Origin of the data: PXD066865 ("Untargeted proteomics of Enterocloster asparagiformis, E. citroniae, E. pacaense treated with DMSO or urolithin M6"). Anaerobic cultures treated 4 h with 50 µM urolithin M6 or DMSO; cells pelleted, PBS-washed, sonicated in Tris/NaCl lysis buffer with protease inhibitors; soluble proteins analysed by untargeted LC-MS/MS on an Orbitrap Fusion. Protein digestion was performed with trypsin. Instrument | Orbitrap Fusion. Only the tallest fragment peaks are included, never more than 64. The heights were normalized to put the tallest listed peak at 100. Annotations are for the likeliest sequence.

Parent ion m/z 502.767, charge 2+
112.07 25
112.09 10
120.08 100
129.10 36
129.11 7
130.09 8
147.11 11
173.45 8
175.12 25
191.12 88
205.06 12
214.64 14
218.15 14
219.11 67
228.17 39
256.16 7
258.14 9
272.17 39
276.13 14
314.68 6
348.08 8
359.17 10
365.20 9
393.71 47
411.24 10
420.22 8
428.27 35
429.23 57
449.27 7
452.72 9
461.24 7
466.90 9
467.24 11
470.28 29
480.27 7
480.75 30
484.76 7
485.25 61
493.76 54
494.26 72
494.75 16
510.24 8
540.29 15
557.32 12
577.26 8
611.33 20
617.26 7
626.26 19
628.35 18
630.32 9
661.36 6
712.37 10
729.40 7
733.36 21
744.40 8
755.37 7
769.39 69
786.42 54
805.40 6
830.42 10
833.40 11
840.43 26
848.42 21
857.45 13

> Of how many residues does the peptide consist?
Number of residues: 9.

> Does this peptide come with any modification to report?
No, nothing to report.

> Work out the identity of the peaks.
y1 175.12, y2 272.17, y3 428.27, y4 557.32, y5 628.35, y5++ 314.68, y6 729.40, y6++ 365.20, y7 786.42, y7++ 393.71, y8 857.45, y8++ 429.23, b2 219.11, b3 276.13, b6 577.26, b7 733.36, b8 830.42, y3-NH3 411.24, y4-NH3 540.29, y5-NH3 611.33, y6-NH3 712.37, y7-NH3 769.39, y8-NH3 840.43, y8-H2O++ 420.22, b4-H2O 359.17, a2 191.12, p-H2O++ 493.76, p-NH3++ 494.26, imm R-NH3 112.09, imm F 120.08, imm R 129.11

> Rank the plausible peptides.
{"FAGTAERPR": 0.99}